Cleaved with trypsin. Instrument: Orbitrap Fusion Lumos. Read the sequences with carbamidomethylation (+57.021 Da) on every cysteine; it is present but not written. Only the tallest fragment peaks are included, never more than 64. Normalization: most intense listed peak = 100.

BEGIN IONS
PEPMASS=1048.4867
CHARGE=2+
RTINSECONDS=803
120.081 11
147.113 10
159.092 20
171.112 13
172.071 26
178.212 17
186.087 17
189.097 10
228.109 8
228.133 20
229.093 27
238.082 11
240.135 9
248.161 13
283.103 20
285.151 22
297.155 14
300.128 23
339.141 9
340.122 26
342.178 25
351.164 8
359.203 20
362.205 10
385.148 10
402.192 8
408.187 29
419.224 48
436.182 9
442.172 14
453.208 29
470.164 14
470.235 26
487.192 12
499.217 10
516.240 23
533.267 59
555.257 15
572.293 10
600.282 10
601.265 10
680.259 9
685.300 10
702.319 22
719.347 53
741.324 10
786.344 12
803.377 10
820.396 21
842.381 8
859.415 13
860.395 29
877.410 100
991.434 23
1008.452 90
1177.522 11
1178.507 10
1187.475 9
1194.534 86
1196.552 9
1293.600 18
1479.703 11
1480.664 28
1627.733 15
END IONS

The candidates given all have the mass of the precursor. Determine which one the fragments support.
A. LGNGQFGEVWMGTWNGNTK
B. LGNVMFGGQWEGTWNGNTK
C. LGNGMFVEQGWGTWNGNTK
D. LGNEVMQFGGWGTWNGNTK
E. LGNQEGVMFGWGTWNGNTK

Best fit: A
b and y ions matched: 16 for A, 10 for B, 11 for C, 11 for D and 11 for E.

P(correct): 0.99
Ion assignments:
imm(F)	120.081
y1	147.113
imm(W)	159.092
b2	171.112
internal GN	172.071
internal GQ	186.087
internal GNG	229.093
y2	248.161
b3	285.151
internal NGQ	300.128
b4	342.178
y3	362.205
y4-NH3	402.192
y4	419.224
b5-NH3	453.208
b5	470.235
y5-NH3	516.240
y5	533.267
b6-NH3	600.282
y6-NH3	702.319
y6	719.347
b8-NH3	786.344
b8	803.377
y7	820.396
y8-H2O	859.415
y8-NH3	860.395
y8	877.410
y9-NH3	991.434
y9	1008.452
y10-NH3	1177.522
y10	1194.534
y11	1293.600